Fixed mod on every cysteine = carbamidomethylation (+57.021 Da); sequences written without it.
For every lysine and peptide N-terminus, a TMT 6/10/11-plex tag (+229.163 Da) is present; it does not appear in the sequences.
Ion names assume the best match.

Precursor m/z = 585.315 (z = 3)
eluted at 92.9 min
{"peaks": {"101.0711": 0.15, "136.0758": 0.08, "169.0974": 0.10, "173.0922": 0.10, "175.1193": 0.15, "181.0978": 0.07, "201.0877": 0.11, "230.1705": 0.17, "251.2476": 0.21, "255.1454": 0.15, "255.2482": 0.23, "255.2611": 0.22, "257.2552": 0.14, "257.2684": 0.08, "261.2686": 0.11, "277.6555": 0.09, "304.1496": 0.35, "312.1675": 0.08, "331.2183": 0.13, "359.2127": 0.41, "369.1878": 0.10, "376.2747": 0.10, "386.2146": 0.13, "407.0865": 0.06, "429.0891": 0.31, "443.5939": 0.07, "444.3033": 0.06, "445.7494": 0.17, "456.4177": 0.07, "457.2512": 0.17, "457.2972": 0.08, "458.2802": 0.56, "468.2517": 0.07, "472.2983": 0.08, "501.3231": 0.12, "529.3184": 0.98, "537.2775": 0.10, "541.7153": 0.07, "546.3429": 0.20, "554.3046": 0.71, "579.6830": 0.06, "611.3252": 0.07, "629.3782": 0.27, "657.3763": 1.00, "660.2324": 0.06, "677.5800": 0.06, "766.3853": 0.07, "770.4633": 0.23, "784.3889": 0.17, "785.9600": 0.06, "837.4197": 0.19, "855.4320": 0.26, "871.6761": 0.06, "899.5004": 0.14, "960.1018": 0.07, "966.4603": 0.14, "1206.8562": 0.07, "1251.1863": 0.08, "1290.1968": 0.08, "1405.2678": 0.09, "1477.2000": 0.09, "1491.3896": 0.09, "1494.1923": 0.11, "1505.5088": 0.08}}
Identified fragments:
175.1193  y1
386.2146  y4
457.2512  y5
554.3046  y6
277.6555  y6++
784.3889  y8
855.4320  y9
359.2127  b1
458.2802  b2
529.3184  b3
657.3763  b4
770.4633  b5
899.5004  b6
255.1454  y2-NH3
312.1675  y3-NH3
369.1878  y4-NH3
537.2775  y6-NH3
766.3853  y8-H2O
837.4197  y9-H2O
966.4603  y10-H2O
331.2183  a1
501.3231  a3
629.3782  a4
169.0974  internal PA
173.0922  internal EA-CO
201.0877  internal EA
101.0711  imm. Q
230.1705  intact tag
Leading candidate: EVAQLEAETPAGGPR (prob. 99%)
Elemental formula: C72[13C]4H125N20[15N]O26
Calculated monoisotopic mass: 1752.9209 Da
Backbone bonds with an ion: 11 of 14
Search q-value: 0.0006
Taxon: Cyprinodon variegatus
Residues the ladder does not order: E8-T9, G12-P14

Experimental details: The sample was obtained from Cyprinodon variegatus. Sample conditions: run type: fraction series; material: liver; sex: male; TMT mix: 5 ethinyl estradiol 100 ng/L pools and 5 solvent control (DMSO) pools; time: 7 days exposure. enzyme=trypsin. What were the spectra measured on? LTQ Orbitrap Elite.